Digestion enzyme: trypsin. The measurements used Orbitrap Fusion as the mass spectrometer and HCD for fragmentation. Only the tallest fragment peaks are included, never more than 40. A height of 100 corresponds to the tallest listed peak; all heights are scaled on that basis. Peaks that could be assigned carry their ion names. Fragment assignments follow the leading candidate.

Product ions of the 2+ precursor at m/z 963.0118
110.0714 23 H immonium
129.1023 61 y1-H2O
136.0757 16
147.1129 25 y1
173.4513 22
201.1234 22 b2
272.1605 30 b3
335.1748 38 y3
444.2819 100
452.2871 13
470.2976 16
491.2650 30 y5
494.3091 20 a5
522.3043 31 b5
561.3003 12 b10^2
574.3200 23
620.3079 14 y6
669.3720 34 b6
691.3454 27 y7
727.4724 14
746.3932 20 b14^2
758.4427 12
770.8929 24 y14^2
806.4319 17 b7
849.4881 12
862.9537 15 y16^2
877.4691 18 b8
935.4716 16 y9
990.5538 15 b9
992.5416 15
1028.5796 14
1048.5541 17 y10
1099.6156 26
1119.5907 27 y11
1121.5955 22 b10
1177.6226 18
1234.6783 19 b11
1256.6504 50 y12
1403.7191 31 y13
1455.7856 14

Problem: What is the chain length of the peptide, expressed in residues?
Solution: Residues: 18.

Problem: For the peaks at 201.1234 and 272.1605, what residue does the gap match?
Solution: The interval measures 71.0371 and matches alanine (A), residue mass 71.0371.

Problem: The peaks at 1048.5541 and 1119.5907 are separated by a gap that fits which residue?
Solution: The gap equals 71.0366 and corresponds to alanine (A), which has a residue mass of 71.0371.

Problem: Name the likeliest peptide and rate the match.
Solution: SIALHFHALMIAEGVGMK 99%
Apparently also in the isolation window: YDLNELNAAYAIGQLEK, 2+, precursor 962.99. Ions: y5 = 574.32, y7 = 758.44, y9 = 992.54, y11 = 1177.62